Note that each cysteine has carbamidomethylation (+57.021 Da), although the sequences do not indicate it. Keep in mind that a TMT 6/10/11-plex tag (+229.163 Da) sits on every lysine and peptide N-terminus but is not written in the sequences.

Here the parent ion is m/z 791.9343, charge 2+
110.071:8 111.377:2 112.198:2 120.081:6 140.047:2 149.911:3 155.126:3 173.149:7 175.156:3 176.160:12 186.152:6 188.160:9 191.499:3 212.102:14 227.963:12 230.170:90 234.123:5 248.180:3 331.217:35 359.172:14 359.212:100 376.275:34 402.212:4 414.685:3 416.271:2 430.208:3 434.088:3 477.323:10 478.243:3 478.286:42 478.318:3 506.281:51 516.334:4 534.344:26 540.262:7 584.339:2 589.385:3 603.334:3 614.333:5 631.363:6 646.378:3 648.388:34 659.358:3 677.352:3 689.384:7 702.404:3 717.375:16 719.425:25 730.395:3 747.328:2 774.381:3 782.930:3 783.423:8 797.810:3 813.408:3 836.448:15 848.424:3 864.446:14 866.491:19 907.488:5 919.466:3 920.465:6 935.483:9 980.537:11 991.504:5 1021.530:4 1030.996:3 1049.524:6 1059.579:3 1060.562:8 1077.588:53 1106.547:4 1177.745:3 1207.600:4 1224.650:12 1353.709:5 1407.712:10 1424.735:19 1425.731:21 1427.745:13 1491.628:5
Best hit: EFPNFANGTK, 0.99
Matched intensity: 75%; Backbone bonds with an ion: 9 of 9; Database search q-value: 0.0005; Protein's organism: Drosophila melanogaster; Observed mass: 1581.854 Da; Cleavage: one end was not made by the enzyme
Labelled peaks:
  120.081 imm(F)
  212.102 PN internal
  230.170 cleaved tag
  331.217 a1
  359.172 FPN internal
  359.212 b1
  376.275 y1
  430.208 PNFA internal
  477.323 y2
  478.286 a2
  506.281 b2
  516.334 y3-H2O
  534.344 y3
  603.334 b3
  631.363 y4-NH3
  648.388 y4
  689.384 a4
  702.404 y5-NH3
  717.375 b4
  719.425 y5
  782.930 parent-H2O^2+
  783.423 parent-NH3^2+
  836.448 a5
  864.446 b5
  866.491 y6
  907.488 a6
  935.483 b6
  980.537 y7
  1021.530 a7
  1049.524 b7
  1059.579 y8-H2O
  1060.562 y8-NH3
  1077.588 y8
  1106.547 b8
  1207.600 b9
  1224.650 y9

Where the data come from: This one is from Drosophila melanogaster. Sample conditions: material: embryos; time: 18-24 h after egg laying; extract: anti-HA immunoprecipitation; mixed conditions: BRWD3-HA IP and Oregon-R control IP, 3 replicates each. Enzyme: trypsin. Recorded with HCD fragmentation (instrument: Orbitrap Fusion).